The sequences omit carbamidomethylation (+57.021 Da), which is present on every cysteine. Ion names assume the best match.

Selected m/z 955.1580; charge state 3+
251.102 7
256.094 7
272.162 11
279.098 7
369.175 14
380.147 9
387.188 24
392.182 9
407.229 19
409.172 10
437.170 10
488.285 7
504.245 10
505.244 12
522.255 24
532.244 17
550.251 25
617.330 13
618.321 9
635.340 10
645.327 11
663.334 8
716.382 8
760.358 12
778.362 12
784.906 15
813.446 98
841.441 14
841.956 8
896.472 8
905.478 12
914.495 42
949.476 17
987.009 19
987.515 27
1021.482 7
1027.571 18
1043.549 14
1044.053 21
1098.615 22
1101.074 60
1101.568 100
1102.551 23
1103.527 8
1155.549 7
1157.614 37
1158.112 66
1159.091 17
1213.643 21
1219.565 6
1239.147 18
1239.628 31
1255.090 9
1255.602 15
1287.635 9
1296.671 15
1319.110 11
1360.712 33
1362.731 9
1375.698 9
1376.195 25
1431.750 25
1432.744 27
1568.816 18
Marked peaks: 488.285 (y4) | 617.330 (y5 +E) | 716.382 (y6 +V) | 813.446 (y7 +P) | 407.229 (y7^2) | 914.495 (y8 +T) | 1027.571 (y9 +L) | 1098.615 (y10 +A) | 1213.643 (y11 +D) | 1360.712 (y12 +F) | 1431.750 (y13 +A) | 1568.816 (y14 +H) | 784.906 (y14^2) | 841.441 (y15^2 +L) | 905.478 (y16^2 +Q) | 987.009 (y17^2 +Y) | 1043.549 (y18^2 +L) | 1101.074 (y19^2 +D) | 1157.614 (y20^2 +I) | 1239.147 (y21^2 +Y) | 1296.671 (y22^2 +D) | 1375.698 (y24^2 +GT) | 272.162 (b3 +LGT) | 387.188 (b4 +D) | 550.251 (b5 +Y) | 663.334 (b6 +I) | 778.362 (b7 +D) | 896.472 (y8-H2O) | 1287.635 (y22-H2O^2) | 369.175 (b4-H2O) | 532.244 (b5-H2O) | 645.327 (b6-H2O) | 760.358 (b7-H2O) | 522.255 (a5) | 635.340 (a6) | 949.476 (parent-NH3^3) | 251.102 (internal-DY-CO) | 279.098 (internal-DY) | 380.147 (internal-TDY) | 392.182 (internal-DYI) | 437.170 (internal-GTDY) | 987.515 (y17^2 13C) | 1044.053 (y18^2 13C) | 1101.568 (y19^2 13C) | 1158.112 (y20^2 13C) | 1376.195 (y24^2 13C) | 1432.744 (y13 13C)
Plausible peptides:
  LGTDYIDLYQLHAFDALTPVEEALR	99%
PTMs: none; Formula: C131H199N31O41; Calculated mass: 2862.4440 Da; Share of listed intensity explained: 84%; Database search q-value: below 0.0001; Observed mass: 2862.452 Da; Order not fixed by the main ion series: G2-T3, E22-R25

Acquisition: Organism(s): Myxococcus xanthus. Experimental condition: material: cells; treatment: biotin 100 µM and cephalexin 35 µg/ml; time: 4 h; medium: 1% CTT liquid medium; extract: streptavidin enrichment of biotinylated proteins, on-bead tryptic digest. The sample was digested using trypsin. Which instrument and fragmentation? Orbitrap Exploris 480 and HCD.